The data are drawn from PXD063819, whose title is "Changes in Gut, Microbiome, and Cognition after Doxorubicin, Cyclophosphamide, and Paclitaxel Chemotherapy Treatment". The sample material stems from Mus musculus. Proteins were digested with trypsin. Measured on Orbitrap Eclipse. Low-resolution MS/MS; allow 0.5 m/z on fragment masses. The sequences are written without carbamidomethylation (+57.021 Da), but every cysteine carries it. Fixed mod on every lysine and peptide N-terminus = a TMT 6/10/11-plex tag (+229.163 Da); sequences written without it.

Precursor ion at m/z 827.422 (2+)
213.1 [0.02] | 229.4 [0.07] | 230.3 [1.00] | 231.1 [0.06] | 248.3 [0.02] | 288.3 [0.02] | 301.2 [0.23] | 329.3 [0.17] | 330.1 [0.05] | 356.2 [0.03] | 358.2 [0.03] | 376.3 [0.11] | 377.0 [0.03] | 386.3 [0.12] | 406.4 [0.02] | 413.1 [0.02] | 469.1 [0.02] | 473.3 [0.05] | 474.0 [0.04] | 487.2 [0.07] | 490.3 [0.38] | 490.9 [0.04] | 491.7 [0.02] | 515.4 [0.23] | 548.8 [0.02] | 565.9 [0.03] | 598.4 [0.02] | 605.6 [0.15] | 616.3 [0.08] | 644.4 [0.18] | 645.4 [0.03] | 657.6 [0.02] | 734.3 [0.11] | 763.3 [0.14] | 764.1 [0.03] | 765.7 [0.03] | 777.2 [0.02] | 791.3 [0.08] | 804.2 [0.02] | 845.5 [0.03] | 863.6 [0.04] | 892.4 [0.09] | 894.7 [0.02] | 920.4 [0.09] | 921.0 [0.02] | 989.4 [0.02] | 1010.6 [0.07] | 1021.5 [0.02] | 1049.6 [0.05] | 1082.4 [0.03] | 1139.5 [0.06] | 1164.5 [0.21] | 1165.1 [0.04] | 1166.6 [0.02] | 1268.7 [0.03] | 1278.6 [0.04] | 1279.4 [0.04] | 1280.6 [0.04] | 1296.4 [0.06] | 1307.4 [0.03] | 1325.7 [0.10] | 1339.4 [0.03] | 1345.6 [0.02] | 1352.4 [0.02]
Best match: VGEEFEEDNK [0.99]
Modified residues: only the fixed ones | Calculated mass: 1652.8299 Da | Matched intensity: 55% | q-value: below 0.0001 | Measured neutral mass: 1652.829 Da | Residues whose order the peaks leave open: none
Fragment assignments:
213.1 [0.02] "?" | 229.4 [0.07] "?" | 230.3 [1.00] "?" | 231.1 [0.06] "?" | 248.3 [0.02] "?" | 288.3 [0.02] "?" | 301.2 [0.23] "a1+" | 329.3 [0.17] "b1+" | 330.1 [0.05] "?" | 356.2 [0.03] "?" | 358.2 [0.03] "?" | 376.3 [0.11] "y1+" | 377.0 [0.03] "?" | 386.3 [0.12] "b2+" | 406.4 [0.02] "?" | 413.1 [0.02] "?" | 469.1 [0.02] "?" | 473.3 [0.05] "y2-NH3+" | 474.0 [0.04] "?" | 487.2 [0.07] "?" | 490.3 [0.38] "y2+" | 490.9 [0.04] "?" | 491.7 [0.02] "?" | 515.4 [0.23] "b3+" | 548.8 [0.02] "?" | 565.9 [0.03] "?" | 598.4 [0.02] "?" | 605.6 [0.15] "y3+" | 616.3 [0.08] "a4+" | 644.4 [0.18] "b4+" | 645.4 [0.03] "b4+ M+1" | 657.6 [0.02] "?" | 734.3 [0.11] "y4+" | 763.3 [0.14] "?" | 764.1 [0.03] "?" | 765.7 [0.03] "?" | 777.2 [0.02] "?" | 791.3 [0.08] "b5+" | 804.2 [0.02] "?" | 845.5 [0.03] "y5-H2O+" | 863.6 [0.04] "y5+" | 892.4 [0.09] "a6+" | 894.7 [0.02] "?" | 920.4 [0.09] "b6+" | 921.0 [0.02] "?" | 989.4 [0.02] "?" | 1010.6 [0.07] "y6+" | 1021.5 [0.02] "a7+" | 1049.6 [0.05] "b7+" | 1082.4 [0.03] "?" | 1139.5 [0.06] "y7+" | 1164.5 [0.21] "b8+" | 1165.1 [0.04] "?" | 1166.6 [0.02] "?" | 1268.7 [0.03] "y8+" | 1278.6 [0.04] "b9+" | 1279.4 [0.04] "b9+ M+1" | 1280.6 [0.04] "?" | 1296.4 [0.06] "?" | 1307.4 [0.03] "?" | 1325.7 [0.10] "y9+" | 1339.4 [0.03] "?" | 1345.6 [0.02] "?" | 1352.4 [0.02] "?"